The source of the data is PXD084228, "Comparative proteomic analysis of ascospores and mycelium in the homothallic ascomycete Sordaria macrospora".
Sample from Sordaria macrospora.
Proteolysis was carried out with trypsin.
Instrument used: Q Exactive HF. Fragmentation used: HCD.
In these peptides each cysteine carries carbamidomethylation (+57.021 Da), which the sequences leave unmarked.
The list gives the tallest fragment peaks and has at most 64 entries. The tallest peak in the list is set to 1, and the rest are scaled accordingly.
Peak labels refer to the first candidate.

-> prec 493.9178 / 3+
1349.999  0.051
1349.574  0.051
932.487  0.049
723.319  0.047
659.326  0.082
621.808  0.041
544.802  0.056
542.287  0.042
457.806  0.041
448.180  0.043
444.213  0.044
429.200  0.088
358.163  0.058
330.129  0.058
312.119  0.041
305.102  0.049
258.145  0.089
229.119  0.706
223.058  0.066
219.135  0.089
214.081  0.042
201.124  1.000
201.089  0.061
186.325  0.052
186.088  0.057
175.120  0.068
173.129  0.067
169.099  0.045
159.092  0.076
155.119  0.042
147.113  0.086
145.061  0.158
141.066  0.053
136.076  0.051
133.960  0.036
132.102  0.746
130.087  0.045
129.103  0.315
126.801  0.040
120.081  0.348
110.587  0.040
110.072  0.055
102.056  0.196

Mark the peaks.
y1+ (132.102) | y2+ (219.135) | b2+ (229.119) | b3+ (358.163) | b4+ (429.200) | b5+ (542.287) | y3-H2O+ (258.145) | a2+ (201.124) | SG internal (145.061) | NA internal (186.088) | EA internal (201.089) | EEA-H2O internal (312.119) | EEA internal (330.129) | Imm-E (102.056) | Imm-F (120.081)

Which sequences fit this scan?
VEEALKDFNASGSL (99%)

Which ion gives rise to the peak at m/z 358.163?
Assignment for m/z 358.163: b3+, i.e. the first 3 residues (VEE), charge 1+.

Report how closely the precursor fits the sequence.
The m/z calculates to 493.9157, so the error is +4.2 ppm.

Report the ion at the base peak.
For m/z 201.124, the assignment is a2+: the first 2 residues (VE), charge 1+, minus CO.